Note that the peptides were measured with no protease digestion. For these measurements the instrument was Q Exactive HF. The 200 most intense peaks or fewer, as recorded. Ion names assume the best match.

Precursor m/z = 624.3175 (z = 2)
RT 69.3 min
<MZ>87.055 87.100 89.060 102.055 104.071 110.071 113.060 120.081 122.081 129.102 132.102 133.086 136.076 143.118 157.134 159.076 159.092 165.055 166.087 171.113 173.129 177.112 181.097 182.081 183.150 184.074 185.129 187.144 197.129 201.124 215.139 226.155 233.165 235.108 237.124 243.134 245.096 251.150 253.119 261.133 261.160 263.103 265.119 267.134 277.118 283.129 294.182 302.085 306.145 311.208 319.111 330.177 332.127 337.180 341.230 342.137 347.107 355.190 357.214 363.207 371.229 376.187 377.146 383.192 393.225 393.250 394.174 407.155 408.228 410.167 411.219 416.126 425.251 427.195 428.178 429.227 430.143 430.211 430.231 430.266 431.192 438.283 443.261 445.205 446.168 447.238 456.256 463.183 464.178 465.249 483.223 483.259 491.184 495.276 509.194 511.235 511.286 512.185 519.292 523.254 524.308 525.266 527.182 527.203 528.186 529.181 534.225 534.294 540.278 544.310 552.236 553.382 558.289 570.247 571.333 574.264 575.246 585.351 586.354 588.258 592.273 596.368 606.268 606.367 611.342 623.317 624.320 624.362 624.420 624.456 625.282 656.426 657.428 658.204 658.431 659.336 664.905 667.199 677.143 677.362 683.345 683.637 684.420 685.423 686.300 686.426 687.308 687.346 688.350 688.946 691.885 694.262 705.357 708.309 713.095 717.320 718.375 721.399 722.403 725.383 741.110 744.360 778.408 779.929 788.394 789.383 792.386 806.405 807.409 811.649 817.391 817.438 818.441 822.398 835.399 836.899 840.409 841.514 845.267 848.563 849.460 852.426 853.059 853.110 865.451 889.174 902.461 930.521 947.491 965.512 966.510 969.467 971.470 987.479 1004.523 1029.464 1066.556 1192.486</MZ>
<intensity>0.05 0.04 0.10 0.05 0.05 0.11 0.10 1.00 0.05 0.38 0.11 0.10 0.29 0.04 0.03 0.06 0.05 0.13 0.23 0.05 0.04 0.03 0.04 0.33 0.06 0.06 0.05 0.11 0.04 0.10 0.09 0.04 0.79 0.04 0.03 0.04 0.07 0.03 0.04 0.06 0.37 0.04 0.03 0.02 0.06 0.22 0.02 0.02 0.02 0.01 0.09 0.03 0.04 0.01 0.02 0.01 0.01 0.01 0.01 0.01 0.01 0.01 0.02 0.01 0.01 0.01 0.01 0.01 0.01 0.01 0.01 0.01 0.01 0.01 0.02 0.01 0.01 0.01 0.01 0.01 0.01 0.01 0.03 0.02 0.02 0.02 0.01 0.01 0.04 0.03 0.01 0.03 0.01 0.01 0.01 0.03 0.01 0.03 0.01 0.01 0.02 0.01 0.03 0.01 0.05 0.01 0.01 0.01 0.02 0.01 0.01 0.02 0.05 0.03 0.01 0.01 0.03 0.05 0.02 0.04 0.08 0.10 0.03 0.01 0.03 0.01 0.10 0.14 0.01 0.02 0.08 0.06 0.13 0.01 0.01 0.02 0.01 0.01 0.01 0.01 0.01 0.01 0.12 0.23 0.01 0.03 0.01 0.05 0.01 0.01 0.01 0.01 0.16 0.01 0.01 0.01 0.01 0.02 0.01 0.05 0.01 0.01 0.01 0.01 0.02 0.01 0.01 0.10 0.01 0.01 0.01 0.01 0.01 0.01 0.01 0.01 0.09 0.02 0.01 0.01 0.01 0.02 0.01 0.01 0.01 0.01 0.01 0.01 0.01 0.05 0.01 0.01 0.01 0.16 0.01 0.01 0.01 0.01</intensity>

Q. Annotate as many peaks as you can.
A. 182.081 -> y1 +Y; 283.129 -> y2 +T; 524.308 -> y4 +KI; 611.342 -> y5 +S; 725.383 -> y6 +N; 840.409 -> y7 +D; 987.479 -> y8 +F; 261.160 -> b2 +FL; 408.228 -> b3 +F; 523.254 -> b4 +D; 852.426 -> b7 +NSK; 965.512 -> b8 +I; 483.259 -> b8^2; 1066.556 -> b9 +T; 265.119 -> y2-H2O; 822.398 -> y7-H2O; 969.467 -> y8-H2O; 835.399 -> b7-NH3; 947.491 -> b8-H2O; 525.266 -> b9-NH3^2; 233.165 -> a2; 624.320 -> precursor^2; 187.144 -> internal IT-CO; 197.129 -> internal IT-H2O; 215.139 -> internal IT; 235.108 -> internal FD-CO; 263.103 -> internal FD; 330.177 -> internal NSK; 376.187 -> internal LFD; 377.146 -> internal FDN; 430.266 -> internal SKIT; 443.261 -> internal NSKI; 445.205 -> internal DNSK; 464.178 -> internal FDNS; 87.055 -> immonium N; 120.081 -> immonium F; 136.076 -> immonium Y; 966.510 -> b8 M+1

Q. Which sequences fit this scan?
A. FLFDNSKITY
Confidence: very high, 99%